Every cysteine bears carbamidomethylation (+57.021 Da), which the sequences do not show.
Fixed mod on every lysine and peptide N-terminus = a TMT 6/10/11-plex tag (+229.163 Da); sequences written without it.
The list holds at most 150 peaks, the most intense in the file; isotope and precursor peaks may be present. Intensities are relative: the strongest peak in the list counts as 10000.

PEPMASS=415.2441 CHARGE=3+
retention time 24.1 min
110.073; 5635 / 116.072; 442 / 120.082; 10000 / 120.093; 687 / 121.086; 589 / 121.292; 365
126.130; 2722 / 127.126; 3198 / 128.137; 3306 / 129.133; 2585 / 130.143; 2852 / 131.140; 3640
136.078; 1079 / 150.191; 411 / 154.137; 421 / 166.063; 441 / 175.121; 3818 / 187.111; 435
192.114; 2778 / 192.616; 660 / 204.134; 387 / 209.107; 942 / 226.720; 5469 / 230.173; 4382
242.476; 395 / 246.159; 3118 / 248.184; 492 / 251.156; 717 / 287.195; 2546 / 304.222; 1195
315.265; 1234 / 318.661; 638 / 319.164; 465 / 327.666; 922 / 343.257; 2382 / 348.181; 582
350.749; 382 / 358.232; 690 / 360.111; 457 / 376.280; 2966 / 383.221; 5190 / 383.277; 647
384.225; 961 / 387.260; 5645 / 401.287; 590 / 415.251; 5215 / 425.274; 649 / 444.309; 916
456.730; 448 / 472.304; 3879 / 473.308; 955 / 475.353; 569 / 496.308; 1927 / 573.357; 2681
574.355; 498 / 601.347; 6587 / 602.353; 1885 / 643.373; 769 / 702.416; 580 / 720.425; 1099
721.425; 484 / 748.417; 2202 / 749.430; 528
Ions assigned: y1 +R = 175.121, y2 +A = 246.159, y3 +H = 383.221, y3^2+ = 192.114, y4 +I = 496.308, y5 +F = 643.373, b1 +L = 343.257, b2 +E = 472.304, b3 +E = 601.347, b4 +F = 748.417, a1 = 315.265, a2 = 444.309, a3 = 573.357, a4 = 720.425, HA internal = 209.107, IH internal = 251.156, imm(H) = 110.073, imm(F) = 120.082, tag ion = 230.173, tag reporter = 126.130, tag reporter = 127.126, tag reporter = 128.137, tag reporter = 129.133, tag reporter = 130.143, tag reporter = 131.140, imm(F) isotope = 121.086, y3^2+ isotope = 192.616, y3 isotope = 384.225, b2 isotope = 473.308, a3 isotope = 574.355, b3 isotope = 602.353, a4 isotope = 721.425, b4 isotope = 749.430
Likeliest peptide: LEEFIHAR
Match confidence: toss-up
Could also be: IEEFLHAR (toss-up)
Leucine and isoleucine cannot be told apart here.

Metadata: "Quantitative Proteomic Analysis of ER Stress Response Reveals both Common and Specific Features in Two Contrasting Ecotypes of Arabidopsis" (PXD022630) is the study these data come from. Sample origin: Arabidopsis thaliana. Recorded for this sample: material: whole seedlings. The digestion used trypsin. The instrument was Q Exactive, and the fragmentation method was HCD.